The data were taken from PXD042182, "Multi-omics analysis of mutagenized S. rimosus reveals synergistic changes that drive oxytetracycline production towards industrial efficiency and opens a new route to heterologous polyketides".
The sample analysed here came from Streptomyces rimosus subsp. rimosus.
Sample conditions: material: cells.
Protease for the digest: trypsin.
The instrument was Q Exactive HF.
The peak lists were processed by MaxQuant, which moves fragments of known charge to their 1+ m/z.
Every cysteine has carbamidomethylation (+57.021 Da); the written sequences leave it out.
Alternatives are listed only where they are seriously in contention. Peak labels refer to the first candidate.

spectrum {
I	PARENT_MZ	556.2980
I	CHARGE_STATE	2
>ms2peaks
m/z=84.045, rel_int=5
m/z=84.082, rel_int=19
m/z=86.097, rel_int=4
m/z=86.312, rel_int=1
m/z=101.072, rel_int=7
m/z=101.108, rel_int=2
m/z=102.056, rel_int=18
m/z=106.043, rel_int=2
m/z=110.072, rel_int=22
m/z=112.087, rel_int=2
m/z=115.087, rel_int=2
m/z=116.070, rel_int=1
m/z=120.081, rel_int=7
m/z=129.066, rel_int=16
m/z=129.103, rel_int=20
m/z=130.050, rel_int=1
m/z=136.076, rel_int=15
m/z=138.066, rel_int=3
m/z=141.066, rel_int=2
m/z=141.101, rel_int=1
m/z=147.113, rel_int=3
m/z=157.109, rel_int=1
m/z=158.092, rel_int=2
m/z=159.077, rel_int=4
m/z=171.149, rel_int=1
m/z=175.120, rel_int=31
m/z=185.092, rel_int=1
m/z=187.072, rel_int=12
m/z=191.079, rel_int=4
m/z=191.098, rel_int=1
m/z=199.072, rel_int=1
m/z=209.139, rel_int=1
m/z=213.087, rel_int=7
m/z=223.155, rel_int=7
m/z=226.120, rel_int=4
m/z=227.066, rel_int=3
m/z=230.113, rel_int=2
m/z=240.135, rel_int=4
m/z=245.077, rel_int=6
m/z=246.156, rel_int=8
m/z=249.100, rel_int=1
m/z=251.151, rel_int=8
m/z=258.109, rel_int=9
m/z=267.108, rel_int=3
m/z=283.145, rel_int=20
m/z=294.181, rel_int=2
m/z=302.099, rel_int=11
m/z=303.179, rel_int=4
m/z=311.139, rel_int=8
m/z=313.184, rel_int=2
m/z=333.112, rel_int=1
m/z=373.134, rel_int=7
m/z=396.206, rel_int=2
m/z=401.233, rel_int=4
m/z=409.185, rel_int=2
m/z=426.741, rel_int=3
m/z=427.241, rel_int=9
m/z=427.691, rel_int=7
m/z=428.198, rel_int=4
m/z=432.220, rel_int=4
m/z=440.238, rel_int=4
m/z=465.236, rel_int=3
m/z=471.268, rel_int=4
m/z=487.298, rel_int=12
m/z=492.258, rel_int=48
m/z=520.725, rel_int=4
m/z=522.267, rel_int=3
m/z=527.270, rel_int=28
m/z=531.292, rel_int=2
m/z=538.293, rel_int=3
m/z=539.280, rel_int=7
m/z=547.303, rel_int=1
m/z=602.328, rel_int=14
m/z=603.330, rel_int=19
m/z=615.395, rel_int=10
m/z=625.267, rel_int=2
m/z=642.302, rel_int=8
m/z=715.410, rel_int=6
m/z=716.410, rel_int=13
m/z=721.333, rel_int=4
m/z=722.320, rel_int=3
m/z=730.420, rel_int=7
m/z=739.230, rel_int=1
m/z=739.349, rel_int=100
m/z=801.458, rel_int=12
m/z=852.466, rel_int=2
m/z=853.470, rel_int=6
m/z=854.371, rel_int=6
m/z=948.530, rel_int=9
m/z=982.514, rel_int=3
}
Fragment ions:
| m/z | ion |
|---|---|
| 175.12 | y1 |
| 283.15 | a2 |
| 84.08 | imm(K-NH3) |
| 136.08 | imm(Y) |
| 487.30 | y4 |
| 801.46 | y7 |
| 615.40 | y5 |
| 948.53 | y8 |
| 311.14 | b2 |
| 120.08 | imm(F) |
| 730.42 | y6 |
| 401.23 | y7(2+) |
| 158.09 | y1-NH3 |
| 112.09 | imm(R-NH3) |
| 101.11 | imm(K) |
| 157.11 | y1-H2O |
Likeliest peptide: YFADKPSKR (0.99)
Modifications: none
Formula: C51H78N14O14
Monoisotopic mass: 1110.5822 Da
Precursor error: -0.7 ppm
Explained intensity: 23%
Bond coverage: 6 of 8
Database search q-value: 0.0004
Protein's organism: Streptomyces rimosus
Observed mass: 1110.581 Da
Residues whose order the peaks leave open: P6-K8